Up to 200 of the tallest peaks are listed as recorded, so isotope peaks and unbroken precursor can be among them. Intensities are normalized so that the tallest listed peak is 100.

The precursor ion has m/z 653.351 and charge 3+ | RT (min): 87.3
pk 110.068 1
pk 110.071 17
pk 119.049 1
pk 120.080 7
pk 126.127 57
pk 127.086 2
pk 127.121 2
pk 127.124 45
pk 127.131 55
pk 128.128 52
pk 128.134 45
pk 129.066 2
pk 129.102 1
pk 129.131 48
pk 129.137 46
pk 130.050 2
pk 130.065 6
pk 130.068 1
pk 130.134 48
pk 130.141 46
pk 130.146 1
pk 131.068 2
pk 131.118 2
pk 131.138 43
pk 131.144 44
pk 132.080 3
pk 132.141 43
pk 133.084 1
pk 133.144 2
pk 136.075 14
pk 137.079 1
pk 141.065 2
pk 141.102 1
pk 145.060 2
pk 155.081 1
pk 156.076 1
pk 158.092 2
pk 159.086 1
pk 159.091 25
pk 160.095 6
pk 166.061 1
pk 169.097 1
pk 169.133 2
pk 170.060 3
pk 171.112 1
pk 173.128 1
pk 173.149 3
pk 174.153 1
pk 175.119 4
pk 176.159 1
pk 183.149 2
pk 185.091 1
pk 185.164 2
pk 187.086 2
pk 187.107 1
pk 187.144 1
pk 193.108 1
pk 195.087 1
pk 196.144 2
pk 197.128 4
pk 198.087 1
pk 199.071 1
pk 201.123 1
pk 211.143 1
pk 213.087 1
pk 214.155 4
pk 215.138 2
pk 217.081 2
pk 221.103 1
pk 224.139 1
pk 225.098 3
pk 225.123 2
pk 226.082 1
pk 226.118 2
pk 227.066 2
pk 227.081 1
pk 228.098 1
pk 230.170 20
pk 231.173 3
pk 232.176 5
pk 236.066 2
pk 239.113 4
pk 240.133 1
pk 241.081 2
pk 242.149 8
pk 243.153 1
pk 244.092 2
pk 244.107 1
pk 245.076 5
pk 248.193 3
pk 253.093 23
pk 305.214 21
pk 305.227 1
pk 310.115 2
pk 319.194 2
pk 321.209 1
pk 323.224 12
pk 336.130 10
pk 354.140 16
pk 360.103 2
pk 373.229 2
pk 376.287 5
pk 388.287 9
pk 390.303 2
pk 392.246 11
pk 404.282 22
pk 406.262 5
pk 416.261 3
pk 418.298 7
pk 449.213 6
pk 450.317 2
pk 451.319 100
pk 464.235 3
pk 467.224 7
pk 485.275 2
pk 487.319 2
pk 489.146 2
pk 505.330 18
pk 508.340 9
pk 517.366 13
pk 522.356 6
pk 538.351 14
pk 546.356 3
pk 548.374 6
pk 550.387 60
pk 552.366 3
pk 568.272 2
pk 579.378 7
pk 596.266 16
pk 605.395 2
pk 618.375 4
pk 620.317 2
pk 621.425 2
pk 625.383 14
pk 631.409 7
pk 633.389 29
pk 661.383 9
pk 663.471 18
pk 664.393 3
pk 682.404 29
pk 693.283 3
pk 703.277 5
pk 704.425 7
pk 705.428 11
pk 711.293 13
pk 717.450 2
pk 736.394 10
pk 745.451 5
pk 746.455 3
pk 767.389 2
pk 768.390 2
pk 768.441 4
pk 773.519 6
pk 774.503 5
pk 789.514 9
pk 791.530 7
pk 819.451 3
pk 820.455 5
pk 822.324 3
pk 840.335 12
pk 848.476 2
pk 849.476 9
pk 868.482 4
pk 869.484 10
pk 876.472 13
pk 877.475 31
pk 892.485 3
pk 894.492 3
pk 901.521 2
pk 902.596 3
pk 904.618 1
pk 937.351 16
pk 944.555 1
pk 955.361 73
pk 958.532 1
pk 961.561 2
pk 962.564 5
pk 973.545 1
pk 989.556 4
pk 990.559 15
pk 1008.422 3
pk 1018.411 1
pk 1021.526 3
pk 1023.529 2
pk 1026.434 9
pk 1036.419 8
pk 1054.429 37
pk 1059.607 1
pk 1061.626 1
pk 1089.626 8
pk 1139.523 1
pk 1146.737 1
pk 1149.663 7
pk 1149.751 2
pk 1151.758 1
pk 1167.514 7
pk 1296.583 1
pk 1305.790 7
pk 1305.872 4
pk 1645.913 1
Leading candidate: DHTLEDEDVIQIVK[+304.2071] 0.99
Modified residues: a TMTpro tag on K14; Theoretical neutral mass: 1957.0329 Da; Intensity explained: 62%; Bond coverage: 12 of 13; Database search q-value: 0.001; Protein's organism: Mus musculus; Order not shown by the fragments: D1-H2
Identified fragments:
y1: 451.319
y2: 550.387
y3: 663.471
y4: 791.530
y5: 904.618
b2: 253.093
b3: 354.140
b4: 467.224
b5: 596.266
b6: 711.293
b7: 840.335
b8: 955.361
b9: 1054.429
b10: 1167.514
y4-H2O: 773.519
y4-NH3: 774.503
b3-H2O: 336.130
b4-H2O: 449.213
b6-H2O: 693.283
b7-H2O: 822.324
b8-H2O: 937.351
b9-H2O: 1036.419
a2: 225.098
a5: 568.272
a9: 1026.434
a10: 1139.523
TL-CO internal: 187.144
TL-H2O internal: 197.128
IQ-CO internal: 214.155
TL internal: 215.138
ED-CO internal: 217.081
HT-H2O internal: 221.103
ED-H2O internal: 227.066
HT internal: 239.113
IQ internal: 242.149
ED internal: 245.076
DED internal: 360.103
EDED internal: 489.146
imm H: 110.071
tag ion: 305.214
reporter: 126.127
reporter: 127.121
reporter: 127.124
reporter: 127.131
reporter: 128.128
reporter: 128.134
reporter: 129.131
reporter: 129.137
reporter: 130.134
reporter: 130.141
reporter: 130.146
reporter: 131.138
reporter: 131.144
reporter: 132.141
reporter: 133.144
IQ internal isotope: 243.153

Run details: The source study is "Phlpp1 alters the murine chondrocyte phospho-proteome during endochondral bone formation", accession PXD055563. Species sampled: Mus musculus. Experimental condition: material: chondrocytes; extract: total protein (unenriched); fraction: 11. Protein cleavage by trypsin. Instrument = Orbitrap Fusion Lumos.